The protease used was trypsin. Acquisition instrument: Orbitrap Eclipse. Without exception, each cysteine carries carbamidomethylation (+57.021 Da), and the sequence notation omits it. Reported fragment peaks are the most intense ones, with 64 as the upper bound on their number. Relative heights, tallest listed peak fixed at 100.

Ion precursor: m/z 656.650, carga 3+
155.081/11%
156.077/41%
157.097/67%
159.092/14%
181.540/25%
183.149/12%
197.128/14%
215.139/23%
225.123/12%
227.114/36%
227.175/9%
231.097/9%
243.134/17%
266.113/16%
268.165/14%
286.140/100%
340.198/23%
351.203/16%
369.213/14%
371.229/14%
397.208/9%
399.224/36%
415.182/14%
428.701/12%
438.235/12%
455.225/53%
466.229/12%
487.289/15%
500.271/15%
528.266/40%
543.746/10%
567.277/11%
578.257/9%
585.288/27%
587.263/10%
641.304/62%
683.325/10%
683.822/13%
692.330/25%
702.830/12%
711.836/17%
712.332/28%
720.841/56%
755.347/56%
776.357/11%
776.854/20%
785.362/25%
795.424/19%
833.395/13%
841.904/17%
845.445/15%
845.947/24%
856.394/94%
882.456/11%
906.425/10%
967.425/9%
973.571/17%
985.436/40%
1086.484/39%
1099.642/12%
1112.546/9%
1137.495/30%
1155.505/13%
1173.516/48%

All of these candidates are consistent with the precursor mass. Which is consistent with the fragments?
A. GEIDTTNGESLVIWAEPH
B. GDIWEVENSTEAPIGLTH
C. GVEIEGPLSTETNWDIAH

C

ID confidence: 0.99
Ion assignments:
m/z 155.081: internal-GP
m/z 156.077: y1
m/z 157.097: b2
m/z 159.092: imm W
m/z 215.139: internal-EI-28
m/z 225.123: internal-EI-18
m/z 227.114: y2
m/z 231.097: internal-TE
m/z 243.134: internal-EI
m/z 268.165: internal-GPL
m/z 286.140: b3
m/z 340.198: y3
m/z 371.229: a4
m/z 397.208: internal-IEGP
m/z 399.224: b4
m/z 428.701: y7^2
m/z 455.225: y4
m/z 500.271: a5
m/z 528.266: b5
m/z 543.746: y9^2
m/z 567.277: b6-18
m/z 578.257: y10-18^2
m/z 585.288: b6
m/z 587.263: y10^2
m/z 641.304: y5
m/z 683.325: y12-18^2
m/z 683.822: y12-17^2
m/z 692.330: y12^2
m/z 711.836: y13-18^2
m/z 712.332: y13-17^2
m/z 720.841: y13^2
m/z 755.347: y6
m/z 776.357: y14-18^2
m/z 776.854: y14-17^2
m/z 785.362: y14^2
m/z 795.424: b8
m/z 833.395: y15-17^2
m/z 841.904: y15^2
m/z 856.394: y7
m/z 882.456: b9
m/z 906.425: y16^2
m/z 967.425: y8-18
m/z 985.436: y8
m/z 1086.484: y9
m/z 1112.546: b11
m/z 1155.505: y10-18
m/z 1173.516: y10